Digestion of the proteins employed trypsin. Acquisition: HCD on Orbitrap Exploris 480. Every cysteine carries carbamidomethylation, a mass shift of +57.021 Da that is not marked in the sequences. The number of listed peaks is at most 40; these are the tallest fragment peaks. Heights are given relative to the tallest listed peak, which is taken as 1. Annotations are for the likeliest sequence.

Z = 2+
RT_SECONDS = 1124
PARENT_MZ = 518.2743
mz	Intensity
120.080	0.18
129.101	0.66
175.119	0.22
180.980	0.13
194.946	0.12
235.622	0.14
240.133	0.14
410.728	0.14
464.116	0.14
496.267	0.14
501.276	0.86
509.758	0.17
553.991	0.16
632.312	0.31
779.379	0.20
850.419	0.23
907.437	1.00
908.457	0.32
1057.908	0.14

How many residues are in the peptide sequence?
It contains 10 residues.

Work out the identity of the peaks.
m/z 120.080: immonium F
m/z 175.119: y_1
m/z 240.133: b_3-NH3
m/z 501.276: y_5
m/z 509.758: precursor-NH3++
m/z 632.312: b_6
m/z 779.379: y_7
m/z 850.419: y_8
m/z 907.437: y_9

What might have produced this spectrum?
1. KGAFMPTAGR (99%)